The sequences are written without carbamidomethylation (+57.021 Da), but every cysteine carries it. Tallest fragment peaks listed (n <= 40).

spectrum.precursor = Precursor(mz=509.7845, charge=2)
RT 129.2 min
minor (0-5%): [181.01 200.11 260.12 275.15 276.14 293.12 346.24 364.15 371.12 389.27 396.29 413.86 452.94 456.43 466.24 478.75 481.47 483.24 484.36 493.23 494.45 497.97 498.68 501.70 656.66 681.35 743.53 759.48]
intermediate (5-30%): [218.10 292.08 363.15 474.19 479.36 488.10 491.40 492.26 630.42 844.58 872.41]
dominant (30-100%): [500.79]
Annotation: y2 (260.12); y5 (630.42); y6 (743.53); b6 (759.48); b7 (872.41); y6-H2O^2 (363.15); b3-H2O (371.12); precursor-H2O^2 (500.79)
Proposed sequence: [+43.0058]-MTLEQLLK
Conf.: probable
PTMs: carbamylation on the N-terminus; Formula: C44H79N11O14S; Calculated monoisotopic mass: 1017.5529 Da; Share of listed intensity explained: 53%; Backbone bonds with an ion: 4 of 7; From protein: Putative ABC transporter substrate-binding lipoprotein YhfQ (yhfQ, C0SP94); Residues: 242-249; Species: Bacillus subtilis; Order not shown by the fragments: M1-T2, E4-L6

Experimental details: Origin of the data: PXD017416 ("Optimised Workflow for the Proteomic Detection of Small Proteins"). In terms of species, the sample is from Bacillus subtilis subsp. subtilis str. 168. Experimental condition: strain: 168 trp+; material: cells; extract: Lys-C digest; method: LTQ Orbitrap Elite, CID. The data were collected using CID fragmentation. Expect fragment mass errors of up to 0.5 m/z.